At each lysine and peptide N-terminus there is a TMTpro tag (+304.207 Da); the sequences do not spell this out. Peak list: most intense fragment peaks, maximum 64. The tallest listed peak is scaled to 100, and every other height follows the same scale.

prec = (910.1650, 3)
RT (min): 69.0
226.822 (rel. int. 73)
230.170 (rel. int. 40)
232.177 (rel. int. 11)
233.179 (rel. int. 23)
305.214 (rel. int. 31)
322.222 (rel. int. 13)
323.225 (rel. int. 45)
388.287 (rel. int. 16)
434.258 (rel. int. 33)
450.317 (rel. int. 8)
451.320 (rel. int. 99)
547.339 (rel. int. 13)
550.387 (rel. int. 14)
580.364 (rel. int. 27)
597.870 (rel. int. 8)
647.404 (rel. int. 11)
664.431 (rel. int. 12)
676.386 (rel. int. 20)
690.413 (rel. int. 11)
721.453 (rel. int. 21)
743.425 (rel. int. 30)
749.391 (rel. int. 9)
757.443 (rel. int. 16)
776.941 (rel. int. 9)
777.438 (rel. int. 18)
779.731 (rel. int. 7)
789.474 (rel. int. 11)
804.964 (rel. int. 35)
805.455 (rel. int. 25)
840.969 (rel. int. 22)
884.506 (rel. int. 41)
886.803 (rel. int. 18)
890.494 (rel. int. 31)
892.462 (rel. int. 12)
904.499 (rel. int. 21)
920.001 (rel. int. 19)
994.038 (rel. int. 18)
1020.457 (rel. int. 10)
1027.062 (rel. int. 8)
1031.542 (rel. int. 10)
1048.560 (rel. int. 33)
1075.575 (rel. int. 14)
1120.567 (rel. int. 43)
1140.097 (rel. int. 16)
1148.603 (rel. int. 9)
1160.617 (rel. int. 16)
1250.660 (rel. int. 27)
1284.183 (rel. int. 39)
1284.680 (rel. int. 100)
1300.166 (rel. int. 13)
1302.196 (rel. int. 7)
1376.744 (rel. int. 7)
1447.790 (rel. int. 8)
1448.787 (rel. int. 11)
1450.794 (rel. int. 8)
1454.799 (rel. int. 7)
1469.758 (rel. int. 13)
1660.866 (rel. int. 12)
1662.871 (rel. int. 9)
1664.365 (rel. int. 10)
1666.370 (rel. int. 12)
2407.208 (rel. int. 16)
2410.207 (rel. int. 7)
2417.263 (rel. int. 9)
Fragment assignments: 451.320 = y1 +K, 580.364 = y2 +E, 743.425 = y3 +Y, 890.494 = y4 +F, 1048.560 = y6 +SA, 804.964 = y8(2+) +KQ, 1027.062 = y12(2+), 434.258 = b1 +E, 547.339 = b2 +L, 676.386 = b3 +E, 892.462 = b5 +ES, 1120.567 = b7 +ID, 776.941 = b8(2+) +K, 840.969 = b9(2+) +Q, 920.001 = b11(2+) +SA, 1031.542 = y6-NH3, 904.499 = parent-NH3(3+), 789.474 = internal IDKQ, 305.214 = whole tag
Match: ELEESIDKQSAFYEK [99%]
Modified residues: only the fixed ones; Chemical formula: C104[13C]21H197N21[15N]6O39; Calculated monoisotopic mass: 2727.4789 Da; Cleavages seen: 11 of 14; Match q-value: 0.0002; Protein match: Uncharacterized protein (Bd2383, Q6MKK5); Location: 183-197; Order not shown by the fragments: E4-S5, I6-D7, S10-A11

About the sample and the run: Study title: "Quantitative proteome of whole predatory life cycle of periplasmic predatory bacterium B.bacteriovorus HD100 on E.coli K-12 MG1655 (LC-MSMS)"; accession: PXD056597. Biological source: Bdellovibrio bacteriovorus HD100. The sample: strain: HD100 and K-12 MG1655; material: cell pellet; genotype: wild type; medium: Ca/HEPES buffer. Digestion was done with trypsin. Source instrument: Orbitrap Fusion Lumos.